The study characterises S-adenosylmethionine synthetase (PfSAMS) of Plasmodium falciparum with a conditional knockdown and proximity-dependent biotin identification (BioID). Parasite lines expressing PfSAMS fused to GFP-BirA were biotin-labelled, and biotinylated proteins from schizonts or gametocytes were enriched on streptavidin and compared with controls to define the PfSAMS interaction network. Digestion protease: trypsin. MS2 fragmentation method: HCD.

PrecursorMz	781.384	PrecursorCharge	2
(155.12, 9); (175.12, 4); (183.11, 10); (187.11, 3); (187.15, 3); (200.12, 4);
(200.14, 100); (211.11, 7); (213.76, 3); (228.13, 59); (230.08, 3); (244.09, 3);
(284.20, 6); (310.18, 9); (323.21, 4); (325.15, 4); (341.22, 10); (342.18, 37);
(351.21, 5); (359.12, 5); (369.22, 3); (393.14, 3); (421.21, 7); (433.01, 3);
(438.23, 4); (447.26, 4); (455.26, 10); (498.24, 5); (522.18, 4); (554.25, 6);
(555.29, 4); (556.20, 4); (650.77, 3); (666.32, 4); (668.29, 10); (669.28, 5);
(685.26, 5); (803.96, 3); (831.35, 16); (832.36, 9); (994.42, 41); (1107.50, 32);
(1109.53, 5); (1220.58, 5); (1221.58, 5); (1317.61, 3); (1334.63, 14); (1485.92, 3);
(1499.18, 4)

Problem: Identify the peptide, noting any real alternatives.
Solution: NINIIYYNDEYK (high, 99%)

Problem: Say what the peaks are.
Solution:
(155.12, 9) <?>; (175.12, 4) <?>; (183.11, 10) <?>; (187.11, 3) <?>; (187.15, 3) <?>; (200.12, 4) <?>;
(200.14, 100) <a2>; (211.11, 7) <b2-NH3>; (213.76, 3) <?>; (228.13, 59) <b2>; (230.08, 3) <internal-ND>; (244.09, 3) <?>;
(284.20, 6) <?>; (310.18, 9) <y2>; (323.21, 4) <?>; (325.15, 4) <b3-NH3>; (341.22, 10) <internal-INI>; (342.18, 37) <b3>;
(351.21, 5) <?>; (359.12, 5) <internal-NDE>; (369.22, 3) <?>; (393.14, 3) <internal-YND>; (421.21, 7) <y3-H2O>; (433.01, 3) <?>;
(438.23, 4) <b4-NH3>; (447.26, 4) <?>; (455.26, 10) <b4>; (498.24, 5) <?>; (522.18, 4) <internal-YNDE>; (554.25, 6) <y4>;
(555.29, 4) <?>; (556.20, 4) <internal-YYND>; (650.77, 3) <?>; (666.32, 4) <?>; (668.29, 10) <y5>; (669.28, 5) <?>;
(685.26, 5) <?>; (803.96, 3) <?>; (831.35, 16) <y6>; (832.36, 9) <?>; (994.42, 41) <y7>; (1107.50, 32) <y8>;
(1109.53, 5) <?>; (1220.58, 5) <y9>; (1221.58, 5) <y9 isotope>; (1317.61, 3) <y10-NH3>; (1334.63, 14) <y10>; (1485.92, 3) <?>;
(1499.18, 4) <?>